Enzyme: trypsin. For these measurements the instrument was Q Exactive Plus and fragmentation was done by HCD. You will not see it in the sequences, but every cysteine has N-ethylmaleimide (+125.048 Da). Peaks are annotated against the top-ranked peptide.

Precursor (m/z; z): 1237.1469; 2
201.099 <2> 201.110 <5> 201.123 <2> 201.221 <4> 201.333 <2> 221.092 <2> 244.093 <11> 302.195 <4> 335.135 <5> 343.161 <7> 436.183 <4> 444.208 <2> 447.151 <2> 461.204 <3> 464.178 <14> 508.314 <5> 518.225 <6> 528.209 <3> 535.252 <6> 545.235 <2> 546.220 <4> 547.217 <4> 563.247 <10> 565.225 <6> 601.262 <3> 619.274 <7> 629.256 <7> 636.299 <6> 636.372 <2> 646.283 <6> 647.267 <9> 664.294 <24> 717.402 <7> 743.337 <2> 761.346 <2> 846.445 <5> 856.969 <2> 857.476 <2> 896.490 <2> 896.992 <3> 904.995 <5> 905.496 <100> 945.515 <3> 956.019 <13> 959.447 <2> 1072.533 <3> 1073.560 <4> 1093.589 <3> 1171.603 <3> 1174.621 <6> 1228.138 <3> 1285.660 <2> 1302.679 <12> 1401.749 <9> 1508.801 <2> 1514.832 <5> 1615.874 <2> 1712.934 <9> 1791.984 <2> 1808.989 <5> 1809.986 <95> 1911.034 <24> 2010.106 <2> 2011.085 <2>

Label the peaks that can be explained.
302.195: y2, 717.402: y7, 846.445: y8, 945.515: y9, 1174.621: y11, 1302.679: y12, 1401.749: y13, 1514.832: y14, 1615.874: y15, 1712.934: y16, 856.969: y16 2+, 1809.986: y17, 905.496: y17 2+, 1911.034: y18, 956.019: y18 2+, 2010.106: y19, 221.092: b2, 335.135: b3, 464.178: b4, 563.247: b5, 664.294: b6, 761.346: b7, 959.447: b9, 1072.533: b10, 1171.603: b11, 1285.660: y12-NH3, 1791.984: y17-H2O, 896.490: y17-H2O 2+, 447.151: b4-NH3, 545.235: b5-H2O, 546.220: b5-NH3, 646.283: b6-H2O, 647.267: b6-NH3, 743.337: b7-H2O, 436.183: a4, 535.252: a5, 636.299: a6, 1228.138: p-H2O 2+, 201.123: internal VT, 244.093: internal NE, 343.161: internal NEV, 444.208: internal NEVT, 508.314: internal PPTLV, 636.372: internal PPTLVQ, 857.476: y16 2+ iso1, 896.992: y17-H2O 2+ iso1

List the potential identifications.
#1 GYNEVTPPTLVQTQVEGGSTLFK(+8.01) | 99%